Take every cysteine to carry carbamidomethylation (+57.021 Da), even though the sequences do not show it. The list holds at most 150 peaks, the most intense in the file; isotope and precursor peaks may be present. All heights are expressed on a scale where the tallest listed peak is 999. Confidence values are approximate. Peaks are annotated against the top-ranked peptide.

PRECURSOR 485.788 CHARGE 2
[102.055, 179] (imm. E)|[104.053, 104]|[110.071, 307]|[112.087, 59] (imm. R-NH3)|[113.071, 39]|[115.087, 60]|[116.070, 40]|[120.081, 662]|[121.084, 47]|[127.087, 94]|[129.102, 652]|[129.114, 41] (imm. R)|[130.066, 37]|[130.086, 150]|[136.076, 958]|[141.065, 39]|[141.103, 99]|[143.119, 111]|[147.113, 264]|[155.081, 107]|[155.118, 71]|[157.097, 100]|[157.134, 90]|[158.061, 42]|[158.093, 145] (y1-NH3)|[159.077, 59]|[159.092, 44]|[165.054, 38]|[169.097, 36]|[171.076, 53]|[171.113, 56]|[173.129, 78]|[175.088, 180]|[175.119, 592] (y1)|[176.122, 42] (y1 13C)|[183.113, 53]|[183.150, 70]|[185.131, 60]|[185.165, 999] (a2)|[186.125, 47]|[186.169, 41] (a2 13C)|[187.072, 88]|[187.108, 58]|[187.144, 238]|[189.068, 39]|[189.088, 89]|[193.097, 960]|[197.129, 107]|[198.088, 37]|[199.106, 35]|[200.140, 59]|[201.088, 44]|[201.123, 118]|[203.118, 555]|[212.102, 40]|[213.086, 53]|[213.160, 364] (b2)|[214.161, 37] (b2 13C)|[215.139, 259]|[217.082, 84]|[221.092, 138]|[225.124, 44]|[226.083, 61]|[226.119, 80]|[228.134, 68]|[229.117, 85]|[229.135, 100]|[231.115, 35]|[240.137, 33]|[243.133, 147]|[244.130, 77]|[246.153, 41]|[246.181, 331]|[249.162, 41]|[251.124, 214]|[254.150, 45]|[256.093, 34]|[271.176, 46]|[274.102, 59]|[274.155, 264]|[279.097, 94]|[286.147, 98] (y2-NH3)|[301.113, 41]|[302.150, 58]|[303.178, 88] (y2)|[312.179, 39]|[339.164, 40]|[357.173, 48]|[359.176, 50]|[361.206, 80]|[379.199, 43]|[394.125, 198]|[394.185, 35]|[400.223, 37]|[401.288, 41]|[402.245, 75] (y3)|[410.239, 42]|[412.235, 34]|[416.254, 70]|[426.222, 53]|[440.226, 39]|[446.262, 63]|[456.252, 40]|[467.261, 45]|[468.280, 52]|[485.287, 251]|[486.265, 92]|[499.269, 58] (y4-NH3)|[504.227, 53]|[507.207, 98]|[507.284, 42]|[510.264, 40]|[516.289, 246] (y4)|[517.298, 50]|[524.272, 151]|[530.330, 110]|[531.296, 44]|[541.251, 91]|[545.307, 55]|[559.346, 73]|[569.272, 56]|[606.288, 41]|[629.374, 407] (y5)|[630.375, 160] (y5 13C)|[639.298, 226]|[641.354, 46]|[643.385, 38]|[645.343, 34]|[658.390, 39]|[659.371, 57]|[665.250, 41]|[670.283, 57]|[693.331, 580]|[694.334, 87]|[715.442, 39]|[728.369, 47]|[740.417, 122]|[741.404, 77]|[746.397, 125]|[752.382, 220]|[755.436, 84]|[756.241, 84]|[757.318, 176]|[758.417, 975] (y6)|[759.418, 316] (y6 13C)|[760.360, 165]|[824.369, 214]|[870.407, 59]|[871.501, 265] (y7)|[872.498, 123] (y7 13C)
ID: VLELNVQR
Reliability: firm
Modified residues: none | Monoisotopic mass: 969.5607 Da | Intensity explained: 26% | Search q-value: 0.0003 | From protein: D-amino-acid oxidase (thiO, Q1LS27) | Position in protein: 313-320 | Organism: Cupriavidus metallidurans | Order not fixed by the main ion series: none

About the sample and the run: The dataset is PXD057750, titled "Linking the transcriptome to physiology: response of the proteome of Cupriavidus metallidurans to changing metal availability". Source species: Cupriavidus metallidurans CH34. Conditions of this sample: medium: Tris-buffered mineral salt medium with sodium gluconate. Cleavage enzyme: trypsin. How were the spectra acquired? On Orbitrap Exploris 480, using HCD.